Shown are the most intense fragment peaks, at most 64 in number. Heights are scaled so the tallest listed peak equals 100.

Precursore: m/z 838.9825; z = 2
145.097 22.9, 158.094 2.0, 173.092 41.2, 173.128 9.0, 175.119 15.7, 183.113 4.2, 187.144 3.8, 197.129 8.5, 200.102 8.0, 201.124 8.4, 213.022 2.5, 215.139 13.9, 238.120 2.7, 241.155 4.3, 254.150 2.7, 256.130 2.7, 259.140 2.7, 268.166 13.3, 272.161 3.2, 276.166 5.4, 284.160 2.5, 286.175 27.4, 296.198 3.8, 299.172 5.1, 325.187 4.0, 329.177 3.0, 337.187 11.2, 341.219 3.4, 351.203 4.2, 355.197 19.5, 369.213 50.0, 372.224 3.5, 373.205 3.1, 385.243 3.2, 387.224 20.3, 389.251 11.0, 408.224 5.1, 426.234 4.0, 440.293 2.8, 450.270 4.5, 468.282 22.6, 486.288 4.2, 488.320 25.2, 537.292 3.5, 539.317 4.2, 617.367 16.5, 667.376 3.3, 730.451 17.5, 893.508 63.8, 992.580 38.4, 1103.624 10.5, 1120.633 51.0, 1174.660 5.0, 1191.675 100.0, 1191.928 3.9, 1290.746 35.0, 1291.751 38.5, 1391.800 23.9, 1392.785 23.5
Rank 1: unassigned

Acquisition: Enzyme used for proteolysis: trypsin. Spectrometer: Q Exactive.